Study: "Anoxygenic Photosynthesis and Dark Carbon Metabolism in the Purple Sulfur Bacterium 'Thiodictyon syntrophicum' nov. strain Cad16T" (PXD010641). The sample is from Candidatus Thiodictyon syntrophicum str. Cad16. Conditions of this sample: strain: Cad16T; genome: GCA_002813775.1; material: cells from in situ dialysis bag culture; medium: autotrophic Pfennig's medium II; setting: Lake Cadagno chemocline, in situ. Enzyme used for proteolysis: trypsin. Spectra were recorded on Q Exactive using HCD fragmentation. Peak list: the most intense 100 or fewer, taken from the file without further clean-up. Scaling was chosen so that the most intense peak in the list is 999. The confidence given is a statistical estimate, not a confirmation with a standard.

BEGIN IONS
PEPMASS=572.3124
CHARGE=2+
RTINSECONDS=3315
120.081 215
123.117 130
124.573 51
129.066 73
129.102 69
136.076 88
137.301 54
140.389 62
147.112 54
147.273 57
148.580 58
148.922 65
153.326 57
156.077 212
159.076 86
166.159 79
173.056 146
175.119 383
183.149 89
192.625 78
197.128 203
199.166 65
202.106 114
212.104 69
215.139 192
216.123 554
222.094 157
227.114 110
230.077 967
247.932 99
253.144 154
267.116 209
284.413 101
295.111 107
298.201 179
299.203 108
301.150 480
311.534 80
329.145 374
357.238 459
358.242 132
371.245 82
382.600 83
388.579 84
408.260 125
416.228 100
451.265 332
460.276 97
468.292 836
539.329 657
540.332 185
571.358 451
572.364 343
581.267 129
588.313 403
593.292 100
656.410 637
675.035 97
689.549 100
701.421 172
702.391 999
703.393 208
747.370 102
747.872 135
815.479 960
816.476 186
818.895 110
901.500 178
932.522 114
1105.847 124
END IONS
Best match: DGGVLYAPPVR, 0.99
Modifications: none
Molecular formula: C52H82N14O15
Calculated mass: 1142.6084 Da
Bond coverage: 7 of 10
From protein: ABC transporter substrate-binding protein (THSYN_09255, A0A2K8UGQ1)
Species: Candidatus Thiodictyon
Annotation:
y6 702.39
b3 230.08
y7 815.48
y4 468.29
y5 539.33
a4 301.15
y1 175.12
b4 329.15
y4-17 451.27
y6 13C 703.39
PV internal 197.13
y7 13C 816.48
y5 13C 540.33
b2 173.06
Y immonium 136.08